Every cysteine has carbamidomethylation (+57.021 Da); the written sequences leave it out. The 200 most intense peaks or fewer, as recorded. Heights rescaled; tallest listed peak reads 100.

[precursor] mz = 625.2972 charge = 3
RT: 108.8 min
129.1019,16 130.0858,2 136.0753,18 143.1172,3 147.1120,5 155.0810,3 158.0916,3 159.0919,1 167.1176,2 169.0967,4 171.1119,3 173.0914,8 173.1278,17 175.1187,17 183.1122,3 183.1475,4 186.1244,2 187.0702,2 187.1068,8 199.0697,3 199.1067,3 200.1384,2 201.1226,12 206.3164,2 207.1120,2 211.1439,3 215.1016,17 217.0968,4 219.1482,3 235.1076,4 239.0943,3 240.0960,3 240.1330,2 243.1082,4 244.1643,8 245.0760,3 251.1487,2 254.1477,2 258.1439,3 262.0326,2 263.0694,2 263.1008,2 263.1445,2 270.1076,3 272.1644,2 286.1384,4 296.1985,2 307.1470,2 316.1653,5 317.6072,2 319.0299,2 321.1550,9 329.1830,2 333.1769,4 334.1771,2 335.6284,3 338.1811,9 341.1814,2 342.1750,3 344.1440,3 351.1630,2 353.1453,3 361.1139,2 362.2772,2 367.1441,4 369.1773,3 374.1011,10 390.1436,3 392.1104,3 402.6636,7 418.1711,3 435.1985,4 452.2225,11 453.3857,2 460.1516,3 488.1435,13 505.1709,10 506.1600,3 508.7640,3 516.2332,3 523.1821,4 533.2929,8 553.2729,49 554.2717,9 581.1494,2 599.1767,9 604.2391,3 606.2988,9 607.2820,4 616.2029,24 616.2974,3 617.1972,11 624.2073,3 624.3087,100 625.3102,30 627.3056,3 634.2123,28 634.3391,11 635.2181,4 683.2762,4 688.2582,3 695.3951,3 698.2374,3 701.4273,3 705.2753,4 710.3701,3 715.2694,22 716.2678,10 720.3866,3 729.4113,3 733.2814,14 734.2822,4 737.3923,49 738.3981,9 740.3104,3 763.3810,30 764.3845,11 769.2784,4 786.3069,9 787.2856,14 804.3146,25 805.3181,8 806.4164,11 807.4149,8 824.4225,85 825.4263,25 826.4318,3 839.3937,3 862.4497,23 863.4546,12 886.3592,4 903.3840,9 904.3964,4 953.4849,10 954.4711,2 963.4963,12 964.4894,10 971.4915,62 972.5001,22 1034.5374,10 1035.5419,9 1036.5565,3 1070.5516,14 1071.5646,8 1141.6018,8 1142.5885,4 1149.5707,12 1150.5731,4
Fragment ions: 175.1187 y1, 338.1811 y2, 452.2225 y3, 553.2729 y4, 737.3923 y6, 824.4225 y7, 971.4915 y8, 1070.5516 y9, 1141.6018 y10, 245.0760 b2, 392.1104 b3, 634.2123 b5, 733.2814 b6, 804.3146 b7, 903.3840 b8, 158.0916 y1-NH3, 321.1550 y2-NH3, 435.1985 y3-NH3, 606.2988 y5-H2O, 607.2820 y5-NH3, 806.4164 y7-H2O, 953.4849 y8-H2O, 954.4711 y8-NH3, 374.1011 b3-H2O, 488.1435 b4-H2O, 616.2029 b5-H2O, 715.2694 b6-H2O, 786.3069 b7-H2O, 787.2856 b7-NH3, 886.3592 b8-NH3, 143.1172 int VA-CO, 155.0810 int AT-H2O, 171.1119 int VA, 173.0914 int AT, 173.1278 int SL-CO, 183.1122 int SL-H2O, 201.1226 int SL, 207.1120 int FS-CO, 217.0968 int FS-H2O, 235.1076 int FS, 243.1082 int NQ, 263.0694 int DM[+15.9949], 316.1653 int VFS-H2O, 334.1771 int VFS, 342.1750 int NQV, 390.1436 int M[+15.9949]NQ, 505.1709 int DM[+15.9949]NQ, 136.0753 imm(Y), 554.2717 y4 M+1, 635.2181 b5 M+1, 716.2678 b6-H2O M+1, 734.2822 b6 M+1, 738.3981 y6 M+1, 805.3181 b7 M+1, 807.4149 y7-H2O M+1, 825.4263 y7 M+1, 826.4318 y7 M+2, 972.5001 y8 M+1
Proposed peptide: EDM[+15.9949]NQVAVFSLATNYR (0.99)
Calculated monoisotopic mass: 1872.8676 Da
Cleavages seen: 12 of 15
Protein's organism: Mytilus edulis
Measured neutral mass: 1872.870 Da

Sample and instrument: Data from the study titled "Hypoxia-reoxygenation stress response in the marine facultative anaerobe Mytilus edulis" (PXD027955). organism=Mytilus edulis. Experimental condition: material: digestive gland mitochondria; extract: phosphoprotein enrichment; treatment: hypoxia-reoxygenation (10 min anoxia, 15 min reoxygenation). The protein sample was treated with trypsin for digestion. Instrument = Q Exactive.